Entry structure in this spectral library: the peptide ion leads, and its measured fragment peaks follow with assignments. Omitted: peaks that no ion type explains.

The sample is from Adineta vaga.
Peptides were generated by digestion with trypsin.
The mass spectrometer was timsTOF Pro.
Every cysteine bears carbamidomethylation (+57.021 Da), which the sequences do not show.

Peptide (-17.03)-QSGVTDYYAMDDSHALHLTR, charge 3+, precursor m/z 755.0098
217.082|4 TD internal,
327.165|57 a4+,
355.164|30 b4+,
362.134|7 TDY-H2O internal,
380.147|9 TDY internal,
389.249|11 y3+,
398.170|5 YYA internal,
424.254|6 y7++,
438.198|20 b5-H2O+,
442.163|6 DYY internal,
456.209|50 b5+,
467.767|13 y8++,
526.310|23 y4+,
543.210|5 TDYY internal,
553.225|31 b6-H2O+,
571.239|30 b6+,
582.796|27 y10++,
639.397|31 y5+,
648.312|39 y11++,
683.832|92 y12++,
706.303|8 a7+,
710.436|15 y6+,
734.299|21 b7+,
749.008|25 prec-H2O+++,
765.363|100 y13++,
846.895|66 y14++,
847.490|9 y7+,
895.400|8 y15-H2O++,
897.370|5 b8+,
904.408|93 y15++,
934.523|21 y8+,
945.935|10 y16-H2O++,
954.931|97 y16++,
1049.554|9 y9+,
1050.549|9 y9+ M+1,
1164.582|13 y10+,
1295.614|6 y11+
Confidence in the match: 99%

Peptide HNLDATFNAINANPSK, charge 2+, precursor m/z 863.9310
252.110|53 b2+,
300.129|9 NAN internal,
331.200|74 y3+,
347.181|24 b3-H2O+,
365.198|20 b3+,
428.215|19 y4-NH3+,
445.240|38 y4+,
480.224|41 b4+,
516.281|27 y5+,
551.258|61 b5+,
606.286|15 b11++,
613.287|11 y6-NH3+,
630.317|71 y6+,
641.817|21 b12++,
652.301|31 b6+,
743.401|25 y7+,
781.359|16 b7-H2O+,
795.399|11 y15++,
795.900|12 y15++ M+1,
799.372|30 b7+,
814.450|20 y8+,
854.922|57 prec-H2O++,
855.420|100 prec-NH3++,
913.418|27 b8+,
928.485|46 y9+,
984.460|31 b9+,
1075.556|11 y10+,
1097.534|48 b10+,
1176.603|14 y11+,
1247.632|14 y12+,
1362.651|30 y13+,
1396.666|17 b13+,
1475.753|10 y14+,
1476.748|10 y14+ M+1
Confidence in the match: 99%